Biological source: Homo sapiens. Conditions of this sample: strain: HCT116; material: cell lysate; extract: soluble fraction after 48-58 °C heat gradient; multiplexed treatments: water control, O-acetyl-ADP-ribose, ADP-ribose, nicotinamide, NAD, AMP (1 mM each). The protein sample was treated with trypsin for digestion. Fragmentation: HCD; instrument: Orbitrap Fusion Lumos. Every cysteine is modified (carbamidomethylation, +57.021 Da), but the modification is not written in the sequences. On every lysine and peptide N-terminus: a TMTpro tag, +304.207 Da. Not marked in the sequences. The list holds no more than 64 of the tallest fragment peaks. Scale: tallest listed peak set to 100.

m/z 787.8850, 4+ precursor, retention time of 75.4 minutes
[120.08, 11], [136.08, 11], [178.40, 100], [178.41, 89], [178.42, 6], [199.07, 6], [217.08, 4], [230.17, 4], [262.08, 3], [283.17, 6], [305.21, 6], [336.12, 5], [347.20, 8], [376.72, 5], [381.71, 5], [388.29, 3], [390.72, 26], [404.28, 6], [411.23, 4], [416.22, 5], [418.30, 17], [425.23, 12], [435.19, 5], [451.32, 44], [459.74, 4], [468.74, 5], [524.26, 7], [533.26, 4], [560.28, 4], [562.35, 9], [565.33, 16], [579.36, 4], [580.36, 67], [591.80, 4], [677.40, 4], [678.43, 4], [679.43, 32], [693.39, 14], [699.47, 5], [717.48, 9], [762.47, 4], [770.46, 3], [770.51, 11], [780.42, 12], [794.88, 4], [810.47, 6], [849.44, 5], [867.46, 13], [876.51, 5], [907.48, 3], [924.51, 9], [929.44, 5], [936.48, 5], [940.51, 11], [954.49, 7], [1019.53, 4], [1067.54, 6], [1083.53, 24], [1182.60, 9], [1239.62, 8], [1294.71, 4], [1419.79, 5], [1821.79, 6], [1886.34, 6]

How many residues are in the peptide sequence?
It has 23 residues.

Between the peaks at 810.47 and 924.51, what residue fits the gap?
The gap equals 114.04 and corresponds to asparagine (N), which has a residue mass of 114.04.

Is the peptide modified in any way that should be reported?
Yes, list oxidation on M2 and oxidation on M13.

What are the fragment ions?
120.08 [immonium F], 136.08 [immonium Y], 199.07 [internal SE-H2O], 217.08 [internal SE], 305.21 [cleaved tag], 336.12 [internal GYD], 418.30 [b1], 435.19 [internal VGYD], 451.32 [y1], 562.35 [y2-H2O], 565.33 [b2], 580.36 [y2], 679.43 [y3], 693.39 [b3], 780.42 [b4], 810.47 [y4], 849.44 [b5-H2O], 867.46 [b5], 907.48 [y5-NH3], 924.51 [y5], 936.48 [b6-H2O], 954.49 [b6], 1019.53 [b7-CH4SO], 1083.53 [b7], 1182.60 [b8], 1239.62 [b9]

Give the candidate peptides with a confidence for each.
1. IM(+15.99)QSSSEVGYDAM(+15.99)AGDFVNMVEK, 99%

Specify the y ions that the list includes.
y1, y2, y3, y4 and y5.

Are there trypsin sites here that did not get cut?
Missed sites: 0.

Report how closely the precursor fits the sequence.
Error +1.6 ppm vs. calculated m/z 787.8838.